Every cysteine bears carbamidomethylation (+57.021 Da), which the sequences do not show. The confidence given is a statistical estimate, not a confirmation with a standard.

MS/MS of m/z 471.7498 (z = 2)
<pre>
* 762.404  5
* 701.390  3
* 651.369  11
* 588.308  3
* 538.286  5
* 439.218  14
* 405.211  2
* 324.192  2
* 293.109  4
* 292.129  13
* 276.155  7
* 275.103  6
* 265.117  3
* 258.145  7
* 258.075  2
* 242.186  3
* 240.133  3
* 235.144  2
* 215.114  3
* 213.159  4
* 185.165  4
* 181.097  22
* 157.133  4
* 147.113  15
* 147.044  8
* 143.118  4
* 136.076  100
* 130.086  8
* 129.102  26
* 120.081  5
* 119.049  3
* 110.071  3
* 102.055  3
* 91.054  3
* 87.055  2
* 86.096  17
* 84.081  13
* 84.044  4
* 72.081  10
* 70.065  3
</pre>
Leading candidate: YQLVYEK
ID confidence: secure, 99%
Theoretical neutral mass: 941.4858 Da
Precursor mass error: -0.8 ppm
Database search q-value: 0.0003
Neutral mass: 941.485 Da
Order not fixed by the main ion series: Y1-Q2
Peak annotations:
136.076 immonium Y
129.102 y(1)-H2O
86.096 immonium L/I
147.113 y(1)
439.218 y(3)
84.081 immonium K-NH3
292.129 b(2)
651.369 y(5)
72.081 immonium V
130.086 y(1)-NH3
276.155 y(2)
258.145 y(2)-H2O
275.103 b(2)-NH3
538.286 y(4)
762.404 y(6)-NH3
213.159 internal-LV
84.044 immonium E-H2O
185.165 internal-LV-CO
102.055 immonium E
405.211 b(3)

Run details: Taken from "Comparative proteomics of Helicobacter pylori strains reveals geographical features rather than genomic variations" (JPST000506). The peptides come from proteins digested with trypsin.